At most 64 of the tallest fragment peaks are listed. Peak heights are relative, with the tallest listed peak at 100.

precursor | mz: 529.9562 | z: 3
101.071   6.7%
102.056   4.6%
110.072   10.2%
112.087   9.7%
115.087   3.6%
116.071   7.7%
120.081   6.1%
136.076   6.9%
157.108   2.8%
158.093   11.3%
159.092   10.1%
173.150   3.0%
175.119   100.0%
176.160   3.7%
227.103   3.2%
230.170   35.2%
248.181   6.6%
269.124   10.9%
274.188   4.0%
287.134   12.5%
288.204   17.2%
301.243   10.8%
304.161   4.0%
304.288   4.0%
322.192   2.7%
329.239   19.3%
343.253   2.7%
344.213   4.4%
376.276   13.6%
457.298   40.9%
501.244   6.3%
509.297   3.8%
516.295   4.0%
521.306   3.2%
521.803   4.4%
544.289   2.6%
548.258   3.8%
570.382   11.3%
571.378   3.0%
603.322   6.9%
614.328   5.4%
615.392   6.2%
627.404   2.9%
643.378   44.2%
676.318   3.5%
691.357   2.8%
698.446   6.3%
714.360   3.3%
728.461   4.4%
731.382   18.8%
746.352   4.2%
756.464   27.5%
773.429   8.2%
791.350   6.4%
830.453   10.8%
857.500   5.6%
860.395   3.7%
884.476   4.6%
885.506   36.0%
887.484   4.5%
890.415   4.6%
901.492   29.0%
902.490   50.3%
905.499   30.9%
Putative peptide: (+229.16)-NLLQVDQNC(+57.02)VR
Estimated probability: 99%
Modified residues: a TMT 6/10/11-plex tag on the N-terminus and carbamidomethylation on C9; Chemical formula: C63[13C]4H115N20[15N]O21S; Monoisotopic mass: 1586.8402 Da; Precursor mass error: +4.2 ppm; Share of listed intensity explained: 33%; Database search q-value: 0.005; From protein: Similar to UV radiation resistance associated, isoform CRA_d (Uvrag, A6I6F4); Residues: 177-187; Species: Rattus norvegicus; Neutral mass: 1586.847 Da
Interpreted peaks: y1+ +R 175.119; y2+ +V 274.188; y4+ +NC(+57.02) 548.258; y5+ +Q 676.318; y6+ +D 791.350; y7+ +V 890.415; b1+ +(+229.16)-N 344.213; b2+ +L 457.298; b3+ +L 570.382; b4+ +Q 698.446; y1-H2O+ 157.108; y1-NH3+ 158.093; immonium Q 101.071; immonium R-NH3 112.087; cleaved tag 230.170

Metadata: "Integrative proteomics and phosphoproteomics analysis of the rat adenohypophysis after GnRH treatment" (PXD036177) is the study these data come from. The origin of the sample is Rattus norvegicus. Recorded for this sample: material: adenohypophysis; multiplexed conditions: negative control and GnRH (gonadorelin) treated. Proteins were subjected to digestion with trypsin. Mass spectrometer: Q Exactive HF. Fragmentation method: HCD.